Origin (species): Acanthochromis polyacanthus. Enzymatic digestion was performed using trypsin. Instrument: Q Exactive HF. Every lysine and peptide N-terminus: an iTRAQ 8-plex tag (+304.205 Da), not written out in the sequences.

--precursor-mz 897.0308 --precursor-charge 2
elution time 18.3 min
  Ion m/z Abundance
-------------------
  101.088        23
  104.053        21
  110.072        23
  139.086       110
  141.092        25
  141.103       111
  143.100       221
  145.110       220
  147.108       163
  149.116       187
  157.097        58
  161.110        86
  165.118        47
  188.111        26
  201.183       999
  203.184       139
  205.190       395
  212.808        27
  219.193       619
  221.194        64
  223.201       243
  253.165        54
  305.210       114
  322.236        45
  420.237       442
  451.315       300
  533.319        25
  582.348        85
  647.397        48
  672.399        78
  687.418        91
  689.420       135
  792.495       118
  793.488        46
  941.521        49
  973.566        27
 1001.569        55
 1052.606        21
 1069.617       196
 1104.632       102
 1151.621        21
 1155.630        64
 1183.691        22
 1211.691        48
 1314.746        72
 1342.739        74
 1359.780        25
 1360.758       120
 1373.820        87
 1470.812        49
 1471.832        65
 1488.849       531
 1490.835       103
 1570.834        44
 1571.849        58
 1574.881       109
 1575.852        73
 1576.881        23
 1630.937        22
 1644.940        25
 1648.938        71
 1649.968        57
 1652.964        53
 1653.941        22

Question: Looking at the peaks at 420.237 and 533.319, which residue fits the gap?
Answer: The separation is 113.082, consistent with leucine or isoleucine (L/I) at residue mass 113.084.

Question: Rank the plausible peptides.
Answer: DLRPGSAPLMK (confidence 99%)

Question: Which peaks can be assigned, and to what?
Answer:
104.053 → imm(M)
305.210 → cleaved tag
420.237 → b(1)
451.315 → y(1)
533.319 → b(2)
582.348 → y(2)
672.399 → b(3)-NH3
687.418 → y(10)++
689.420 → b(3)
792.495 → y(4)
973.566 → a(7)
1001.569 → b(7)
1104.632 → y(8)
1211.691 → b(9)
1314.746 → a(10)
1342.739 → b(10)
1373.820 → y(10)

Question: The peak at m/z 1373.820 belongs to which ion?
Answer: The peak at m/z 1373.820 is the ion y(10), which here means the last 10 residues (LRPGSAPLMK), charge 1+.

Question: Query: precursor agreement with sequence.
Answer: Referenced to the computed m/z of 897.0318, the error is -1.1 ppm.

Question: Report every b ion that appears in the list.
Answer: b1, b2, b3, b7, b9 and b10.

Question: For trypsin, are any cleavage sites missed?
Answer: None.